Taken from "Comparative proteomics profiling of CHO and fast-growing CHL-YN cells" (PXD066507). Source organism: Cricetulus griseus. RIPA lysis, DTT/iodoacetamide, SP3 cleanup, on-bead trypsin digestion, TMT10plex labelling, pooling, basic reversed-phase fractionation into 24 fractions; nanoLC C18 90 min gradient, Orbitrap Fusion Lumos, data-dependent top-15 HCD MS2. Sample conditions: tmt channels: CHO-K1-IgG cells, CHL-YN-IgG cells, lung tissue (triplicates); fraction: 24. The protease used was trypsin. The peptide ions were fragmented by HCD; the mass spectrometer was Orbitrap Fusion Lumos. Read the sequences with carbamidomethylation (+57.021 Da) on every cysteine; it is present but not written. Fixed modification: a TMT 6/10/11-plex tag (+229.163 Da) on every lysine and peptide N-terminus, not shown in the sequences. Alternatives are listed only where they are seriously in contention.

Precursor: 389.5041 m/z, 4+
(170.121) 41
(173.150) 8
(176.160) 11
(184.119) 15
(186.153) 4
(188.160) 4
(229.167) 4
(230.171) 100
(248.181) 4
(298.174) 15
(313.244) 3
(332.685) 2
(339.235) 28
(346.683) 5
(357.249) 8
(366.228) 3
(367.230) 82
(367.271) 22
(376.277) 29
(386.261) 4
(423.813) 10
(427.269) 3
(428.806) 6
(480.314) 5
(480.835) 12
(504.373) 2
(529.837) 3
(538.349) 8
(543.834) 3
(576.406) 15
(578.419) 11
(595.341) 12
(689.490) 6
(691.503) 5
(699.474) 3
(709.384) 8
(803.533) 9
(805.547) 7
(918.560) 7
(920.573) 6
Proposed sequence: HLNDLKK (confidence 0.80) / HLDNLKK (confidence 0.20)
The peaks leave doubt about the order of one residue pair.
Neutral mass: 1553.987 Da
Identified fragments under the best match: 230.171 -> tag ion, 367.230 -> b1, 376.277 -> y1, 339.235 -> a1, 367.271 -> y2²⁺, 184.119 -> b1²⁺, 423.813 -> y3²⁺, 709.384 -> b4, 538.349 -> y5²⁺, 480.314 -> b2, 346.683 -> b4-NH3²⁺, 529.837 -> y5-NH3²⁺